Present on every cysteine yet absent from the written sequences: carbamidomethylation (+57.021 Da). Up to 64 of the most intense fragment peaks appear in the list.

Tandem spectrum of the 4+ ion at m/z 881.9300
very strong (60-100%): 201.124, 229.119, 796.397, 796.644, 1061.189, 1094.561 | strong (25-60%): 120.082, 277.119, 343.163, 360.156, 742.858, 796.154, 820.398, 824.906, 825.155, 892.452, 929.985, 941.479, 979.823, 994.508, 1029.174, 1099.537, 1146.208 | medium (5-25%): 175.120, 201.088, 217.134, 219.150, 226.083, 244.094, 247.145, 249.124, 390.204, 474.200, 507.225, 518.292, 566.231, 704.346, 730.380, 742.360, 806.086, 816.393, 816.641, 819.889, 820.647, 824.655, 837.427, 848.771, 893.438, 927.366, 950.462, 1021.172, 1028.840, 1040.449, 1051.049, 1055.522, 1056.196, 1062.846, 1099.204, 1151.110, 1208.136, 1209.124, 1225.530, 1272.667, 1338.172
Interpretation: VENPFDFMENISLEGKTNFFEKRVGEYQR picked at isotope +1
Confidence in the match: very likely
Modifications: none | Chemical formula: C158H235N41O49S | Intensity explained: 62% | Source protein: Ribonucleoside-diphosphate reductase subunit M2 (RRM2, P31350) | Location: 343-371 | Precursor neutral mass: 3523.691 Da (M+1 peak)
Explained peaks: immonium F 120.082, y1 175.120, a2 201.124, int. EN-18 226.083, b2 229.119, int. EN 244.094, int. FE-28 249.124, int. FE 277.119, b3 343.163, int. PFD 360.156, int. NPFD 474.200, int. PFDF 507.225, y8^2 518.292, y27^4 824.655, y27^4 13C 824.906, y27^4 13C2 825.155, y13^2 837.427, y21^3 848.771, y22^3 892.452, y15^2 929.985, y23^3 941.479, y24^3 979.823, y16^2 994.508, y25^3 1028.840, y25^3 13C 1029.174, y17^2 1051.049, y26^3 1061.189, y18^2 1094.561, y27^3 1099.204, y27^3 13C 1099.537, y19^2 1151.110, y20^2 1208.136, y22^2 1338.172

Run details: Sample source (organism): Homo sapiens. Protein cleavage by trypsin. The experiment used HCD for fragmentation.